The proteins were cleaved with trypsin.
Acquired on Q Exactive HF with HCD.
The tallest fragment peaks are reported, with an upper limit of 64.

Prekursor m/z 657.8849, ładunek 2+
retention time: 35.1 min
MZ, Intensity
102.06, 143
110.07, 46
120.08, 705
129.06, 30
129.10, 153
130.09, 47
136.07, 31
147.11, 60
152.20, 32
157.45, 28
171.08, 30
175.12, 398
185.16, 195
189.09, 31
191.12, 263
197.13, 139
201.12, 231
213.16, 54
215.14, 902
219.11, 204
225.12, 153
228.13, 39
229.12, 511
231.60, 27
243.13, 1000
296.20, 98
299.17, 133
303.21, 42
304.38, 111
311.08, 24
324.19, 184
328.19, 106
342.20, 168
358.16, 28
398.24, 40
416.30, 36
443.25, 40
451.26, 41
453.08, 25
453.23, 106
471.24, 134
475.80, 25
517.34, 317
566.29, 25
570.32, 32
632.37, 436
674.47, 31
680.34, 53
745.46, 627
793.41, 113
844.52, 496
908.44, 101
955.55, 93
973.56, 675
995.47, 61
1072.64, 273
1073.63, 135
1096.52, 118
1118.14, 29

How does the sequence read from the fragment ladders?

The precursor ion (m/z 657.8849, charge 2+) has a neutral mass of 1313.755 Da.

Reading from the C-terminal end, the y series starts at water plus a proton (19.018):
y1 175.12: +156.10 = R
y2 303.21: +128.09 = K
y3 416.30: +113.09 = L/I
y4 517.34: +101.04 = T
y5 632.37: +115.03 = D
y6 745.46: +113.09 = L/I
y7 844.52: +99.06 = V
y8 973.56: +129.04 = E
y9 1072.64: +99.08 = V
From the final y ion to the whole peptide (MH+): 242.12 = a gap that fits E + L/I, or K + N (order open)

From a start of one proton (1.007), the b ions read from the N-terminal end:
b2 243.13: +242.12 = a gap that fits E + L/I, or K + N (order open)
b3 342.20: +99.07 = V
b4 471.24: +129.04 = E
b5 570.32: +99.08 = V

These steps get as far as {242.12}VEVLDTLKR, leaving the gaps open. Any L could be I.

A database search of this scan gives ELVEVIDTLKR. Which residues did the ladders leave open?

- EL: calculated 242.127, observed 242.12
Calculated mass 1313.755 Da; observed 1313.755 Da.

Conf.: 99%
Interpreted peaks:
y1 175.12
y2 303.21
y3 416.30
y4 517.34
y5 632.37
y6 745.46
y7 844.52
y8 973.56
y9 1072.64
b2 243.13
b3 342.20
b4 471.24
b5 570.32
y8-18 955.55
b2-18 225.12
b3-18 324.19
b4-18 453.23
a1 102.06
a2 215.14
a4 443.25
LV-28 internal 185.16
VE-28 internal 201.12
LV internal 213.16
VE internal 229.12
VEV internal 328.19